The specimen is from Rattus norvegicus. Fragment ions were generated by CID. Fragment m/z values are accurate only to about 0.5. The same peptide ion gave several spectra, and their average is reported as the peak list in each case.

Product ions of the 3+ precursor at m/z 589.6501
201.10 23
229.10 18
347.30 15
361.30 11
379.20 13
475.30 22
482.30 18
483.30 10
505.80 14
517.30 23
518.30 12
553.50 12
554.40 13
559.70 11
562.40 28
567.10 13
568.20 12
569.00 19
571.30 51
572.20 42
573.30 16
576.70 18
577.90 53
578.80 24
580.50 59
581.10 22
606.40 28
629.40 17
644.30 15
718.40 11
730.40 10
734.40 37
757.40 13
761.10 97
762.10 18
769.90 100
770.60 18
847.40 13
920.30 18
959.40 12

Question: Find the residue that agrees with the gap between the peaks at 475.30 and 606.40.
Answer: The residue matching the gap of 131.10 is methionine (M), residue mass 131.04.

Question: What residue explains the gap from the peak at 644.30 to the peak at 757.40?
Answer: A gap of 113.10 fits leucine or isoleucine (L/I), residue mass 113.08.

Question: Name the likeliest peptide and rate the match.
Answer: {"DISQSILYLQMNTLK": "99%"}

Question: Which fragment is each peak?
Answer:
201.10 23 a(2)
229.10 18 b(2)
347.30 15 unknown
361.30 11 y(3)
379.20 13 b(7)^2
475.30 22 y(4)
482.30 18 unknown
483.30 10 unknown
505.80 14 y(8)^2
517.30 23 b(9)^2
518.30 12 unknown
553.50 12 y(9)-18^2
554.40 13 unknown
559.70 11 unknown
562.40 28 y(9)^2
567.10 13 unknown
568.20 12 unknown
569.00 19 unknown
571.30 51 unknown
572.20 42 unknown
573.30 16 unknown
576.70 18 unknown
577.90 53 unknown
578.80 24 unknown
580.50 59 unknown
581.10 22 unknown
606.40 28 y(5)
629.40 17 unknown
644.30 15 b(6)
718.40 11 unknown
730.40 10 unknown
734.40 37 y(6)
757.40 13 b(7)
761.10 97 y(13)-18^2
762.10 18 unknown
769.90 100 y(13)^2
770.60 18 unknown
847.40 13 y(7)
920.30 18 unknown
959.40 12 unknown